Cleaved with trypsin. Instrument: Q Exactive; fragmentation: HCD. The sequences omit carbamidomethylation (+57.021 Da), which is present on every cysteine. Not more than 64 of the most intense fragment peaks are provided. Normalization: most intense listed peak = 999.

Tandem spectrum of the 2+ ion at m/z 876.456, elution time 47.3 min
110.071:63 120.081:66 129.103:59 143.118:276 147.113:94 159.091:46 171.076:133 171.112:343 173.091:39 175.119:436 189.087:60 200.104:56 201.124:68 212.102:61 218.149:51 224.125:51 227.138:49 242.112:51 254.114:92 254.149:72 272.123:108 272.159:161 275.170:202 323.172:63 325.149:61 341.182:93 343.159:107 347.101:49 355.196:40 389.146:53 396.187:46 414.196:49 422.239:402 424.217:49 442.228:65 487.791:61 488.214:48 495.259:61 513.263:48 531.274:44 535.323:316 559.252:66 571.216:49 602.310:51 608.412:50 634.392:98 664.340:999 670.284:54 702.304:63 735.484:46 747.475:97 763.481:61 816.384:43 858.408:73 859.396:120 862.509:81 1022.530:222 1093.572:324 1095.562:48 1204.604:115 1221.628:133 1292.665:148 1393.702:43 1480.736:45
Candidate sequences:
1. AVTSTAQACDLVIFGAK	confident, 99%
Chemical formula: C76H126N20O25S
Calculated mass: 1750.8924 Da
Share of listed intensity explained: 57%
Bonds covered: 15 of 16
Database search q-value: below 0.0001
Precursor neutral mass: 1750.897 Da
Order not fixed by the main ion series: A1-V2
Identified fragments: 147.113 (y1 +K), 218.149 (y2 +A), 275.170 (y3 +G), 422.239 (y4 +F), 535.323 (y5 +I), 634.392 (y6 +V), 747.475 (y7 +L), 862.509 (y8 +D), 1022.530 (y9 +C), 1093.572 (y10 +A), 1221.628 (y11 +Q), 1292.665 (y12 +A), 1393.702 (y13 +T), 1480.736 (y14 +S), 171.112 (b2 +AV), 272.159 (b3 +T), 531.274 (b6 +STA), 129.103 (y1-H2O), 201.124 (y2-NH3), 1204.604 (y11-NH3), 602.310 (y11-H2O++), 254.149 (b3-H2O), 341.182 (b4-H2O), 442.228 (b5-H2O), 513.263 (b6-H2O), 143.118 (a2), 171.076 (internal TS-H2O), 173.091 (internal TA), 189.087 (internal TS), 200.104 (internal AQ), 347.101 (internal ACD), 389.146 (internal CDL), 488.214 (internal CDLV), 120.081 (imm(F))